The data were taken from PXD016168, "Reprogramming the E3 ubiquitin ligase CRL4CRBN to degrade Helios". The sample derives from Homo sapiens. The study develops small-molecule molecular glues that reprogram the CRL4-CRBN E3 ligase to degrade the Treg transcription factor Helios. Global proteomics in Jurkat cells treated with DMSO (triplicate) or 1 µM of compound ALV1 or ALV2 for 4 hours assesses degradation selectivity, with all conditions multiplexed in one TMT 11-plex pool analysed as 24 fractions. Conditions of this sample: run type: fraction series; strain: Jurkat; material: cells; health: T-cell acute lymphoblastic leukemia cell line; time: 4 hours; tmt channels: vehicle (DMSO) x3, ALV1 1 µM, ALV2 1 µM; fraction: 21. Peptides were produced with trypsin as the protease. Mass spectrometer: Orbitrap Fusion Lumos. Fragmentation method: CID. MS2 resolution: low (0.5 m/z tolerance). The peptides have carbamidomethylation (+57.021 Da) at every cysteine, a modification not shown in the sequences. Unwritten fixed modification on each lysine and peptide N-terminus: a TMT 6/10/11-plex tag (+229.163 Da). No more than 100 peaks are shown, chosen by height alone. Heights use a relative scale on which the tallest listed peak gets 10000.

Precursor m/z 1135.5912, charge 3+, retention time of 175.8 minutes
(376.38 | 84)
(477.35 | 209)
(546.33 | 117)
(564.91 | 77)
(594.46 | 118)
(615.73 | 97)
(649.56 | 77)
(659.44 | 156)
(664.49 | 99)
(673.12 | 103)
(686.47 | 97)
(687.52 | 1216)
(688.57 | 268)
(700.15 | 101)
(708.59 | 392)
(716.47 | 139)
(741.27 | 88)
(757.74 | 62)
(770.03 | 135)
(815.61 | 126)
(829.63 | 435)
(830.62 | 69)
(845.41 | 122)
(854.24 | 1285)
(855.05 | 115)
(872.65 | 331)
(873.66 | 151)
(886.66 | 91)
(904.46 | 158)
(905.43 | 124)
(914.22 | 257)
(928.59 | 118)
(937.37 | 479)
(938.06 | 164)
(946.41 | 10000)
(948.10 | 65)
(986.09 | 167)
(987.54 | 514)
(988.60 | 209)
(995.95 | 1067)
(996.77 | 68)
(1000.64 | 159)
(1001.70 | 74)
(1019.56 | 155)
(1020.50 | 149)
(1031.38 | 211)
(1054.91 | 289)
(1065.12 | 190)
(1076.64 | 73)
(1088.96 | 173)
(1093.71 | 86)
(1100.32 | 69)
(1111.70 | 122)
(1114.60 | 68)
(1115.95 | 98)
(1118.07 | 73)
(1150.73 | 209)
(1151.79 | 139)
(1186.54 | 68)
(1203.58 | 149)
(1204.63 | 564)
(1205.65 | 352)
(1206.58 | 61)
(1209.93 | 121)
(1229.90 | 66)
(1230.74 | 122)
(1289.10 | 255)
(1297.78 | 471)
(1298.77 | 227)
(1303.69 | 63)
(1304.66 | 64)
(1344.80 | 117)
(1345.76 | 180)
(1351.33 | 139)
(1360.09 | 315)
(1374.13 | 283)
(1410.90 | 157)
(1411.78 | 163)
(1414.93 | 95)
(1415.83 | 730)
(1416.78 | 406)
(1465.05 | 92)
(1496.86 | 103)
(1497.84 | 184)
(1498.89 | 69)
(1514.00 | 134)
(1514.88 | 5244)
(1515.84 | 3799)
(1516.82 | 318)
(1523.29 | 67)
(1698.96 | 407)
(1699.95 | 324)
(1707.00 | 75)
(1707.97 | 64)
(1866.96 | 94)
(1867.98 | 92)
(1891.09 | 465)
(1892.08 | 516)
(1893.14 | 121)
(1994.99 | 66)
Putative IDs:
* MGQLGLGNQTDAVPSPAQIM(ox)YN(deam)GQPITK (strong)
Modifications: oxidation on M20 and deamidation on N22
Formula: C142[13C]8H244N36[15N]2O47S2
Error: -0.1 ppm
Matched intensity: 76%
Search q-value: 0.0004
Source protein: Protein RCC2 (RCC2, Q9P258)
Location: 231-258
Taxon: Homo sapiens
Observed mass: 3403.752 Da
Order taken from the database: M1-L4, G5-L6, G7-D11, P14-S15, P16-I19, G23-Q24, P25-I26, T27-K28
Peak assignments:
477.35,y2
687.52,y4
872.65,y6
987.54,y7
1150.73,y8
1297.78,y9
854.24,y13^2
1891.09,y15
946.41,y15^2
995.95,y16^2
1031.38,y17^2
1374.13,y24^2
829.63,b6
1415.83,b12
708.59,b12^2
1514.88,b13
1698.96,b15
1054.91,b19^2
688.57,y4+i
830.62,b6+i
873.66,y6+i
988.60,y7+i
1151.79,y8+i
1298.77,y9+i
1416.78,b12+i
1515.84,b13+i
1699.95,b15+i
1892.08,y15+i